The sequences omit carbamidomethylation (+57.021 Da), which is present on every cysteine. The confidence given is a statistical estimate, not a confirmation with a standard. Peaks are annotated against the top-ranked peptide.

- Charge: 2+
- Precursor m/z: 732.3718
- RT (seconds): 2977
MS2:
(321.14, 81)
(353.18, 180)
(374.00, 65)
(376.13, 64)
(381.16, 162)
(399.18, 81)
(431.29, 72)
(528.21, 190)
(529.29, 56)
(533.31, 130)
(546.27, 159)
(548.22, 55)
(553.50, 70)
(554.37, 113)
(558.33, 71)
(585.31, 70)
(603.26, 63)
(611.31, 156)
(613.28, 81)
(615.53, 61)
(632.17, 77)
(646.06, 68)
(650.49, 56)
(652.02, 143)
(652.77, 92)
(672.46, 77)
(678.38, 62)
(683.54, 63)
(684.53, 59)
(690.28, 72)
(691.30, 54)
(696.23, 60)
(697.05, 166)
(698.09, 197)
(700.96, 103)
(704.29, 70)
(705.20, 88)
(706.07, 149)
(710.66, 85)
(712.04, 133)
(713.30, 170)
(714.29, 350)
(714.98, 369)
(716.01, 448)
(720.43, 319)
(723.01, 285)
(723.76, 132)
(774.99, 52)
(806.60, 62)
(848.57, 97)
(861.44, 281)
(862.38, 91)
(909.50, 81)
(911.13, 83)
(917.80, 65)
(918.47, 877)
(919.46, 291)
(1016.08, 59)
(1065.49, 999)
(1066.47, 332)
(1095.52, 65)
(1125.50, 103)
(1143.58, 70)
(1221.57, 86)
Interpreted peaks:
321.14  y3+
548.22  y5+
861.44  y8+
431.29  y8++
918.47  y9+
1065.49  y10+
533.31  y10++
1221.57  y12+
611.31  y12++
399.18  b4+
546.27  b5+
603.26  b6+
1143.58  b11+
381.16  b4-H2O+
528.21  b5-H2O+
585.31  b6-H2O+
1125.50  b11-H2O+
672.46  a7+
529.29  b5-H2O+ M+1
862.38  y8+ M+1
919.46  y9+ M+1
1066.47  y10+ M+1
Peptide candidates:
1) EIGVFGPSENISSK (0.90)
Mods: none
Elemental formula: C64H102N16O23
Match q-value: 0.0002
Order not shown by the fragments: E1-I2, G3-V4, P7-E9, N10-I11, S12-K14

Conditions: Digest: trypsin. The fragments were produced by CID. Fragment tolerance: 0.5 m/z.